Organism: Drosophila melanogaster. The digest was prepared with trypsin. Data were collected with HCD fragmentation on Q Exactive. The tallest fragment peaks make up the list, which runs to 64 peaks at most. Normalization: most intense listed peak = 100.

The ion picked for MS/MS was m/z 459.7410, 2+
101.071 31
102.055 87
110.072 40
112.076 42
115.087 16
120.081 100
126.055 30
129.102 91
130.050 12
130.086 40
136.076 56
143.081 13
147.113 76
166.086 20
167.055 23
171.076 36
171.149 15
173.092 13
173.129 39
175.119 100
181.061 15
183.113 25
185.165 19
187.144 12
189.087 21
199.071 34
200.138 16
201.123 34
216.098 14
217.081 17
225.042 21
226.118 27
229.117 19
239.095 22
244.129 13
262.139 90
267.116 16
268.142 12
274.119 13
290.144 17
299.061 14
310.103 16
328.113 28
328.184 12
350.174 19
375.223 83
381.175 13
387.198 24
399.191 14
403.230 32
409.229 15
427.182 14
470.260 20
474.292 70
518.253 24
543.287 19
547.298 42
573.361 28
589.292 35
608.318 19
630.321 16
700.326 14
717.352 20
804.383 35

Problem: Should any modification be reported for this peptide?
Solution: None to report.

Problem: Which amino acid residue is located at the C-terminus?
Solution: Lysine, i.e. K.

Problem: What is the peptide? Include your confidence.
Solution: ESEVVLDK (very strong)

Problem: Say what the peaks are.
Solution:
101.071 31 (n/a)
102.055 87 (a1)
110.072 40 (n/a)
112.076 42 (n/a)
115.087 16 (n/a)
120.081 100 (n/a)
126.055 30 (n/a)
129.102 91 (y1-H2O)
130.050 12 (n/a)
130.086 40 (y1-NH3)
136.076 56 (n/a)
143.081 13 (n/a)
147.113 76 (y1)
166.086 20 (n/a)
167.055 23 (n/a)
171.076 36 (n/a)
171.149 15 (n/a)
173.092 13 (n/a)
173.129 39 (n/a)
175.119 100 (n/a)
181.061 15 (n/a)
183.113 25 (n/a)
185.165 19 (n/a)
187.144 12 (n/a)
189.087 21 (a2)
199.071 34 (b2-H2O)
200.138 16 (n/a)
201.123 34 (n/a)
216.098 14 (n/a)
217.081 17 (b2)
225.042 21 (n/a)
226.118 27 (n/a)
229.117 19 (n/a)
239.095 22 (n/a)
244.129 13 (y2-H2O)
262.139 90 (y2)
267.116 16 (n/a)
268.142 12 (n/a)
274.119 13 (n/a)
290.144 17 (n/a)
299.061 14 (n/a)
310.103 16 (n/a)
328.113 28 (b3-H2O)
328.184 12 (internal-EVV)
350.174 19 (n/a)
375.223 83 (y3)
381.175 13 (n/a)
387.198 24 (n/a)
399.191 14 (n/a)
403.230 32 (n/a)
409.229 15 (n/a)
427.182 14 (b4-H2O)
470.260 20 (n/a)
474.292 70 (y4)
518.253 24 (n/a)
543.287 19 (n/a)
547.298 42 (n/a)
573.361 28 (y5)
589.292 35 (n/a)
608.318 19 (n/a)
630.321 16 (n/a)
700.326 14 (n/a)
717.352 20 (n/a)
804.383 35 (n/a)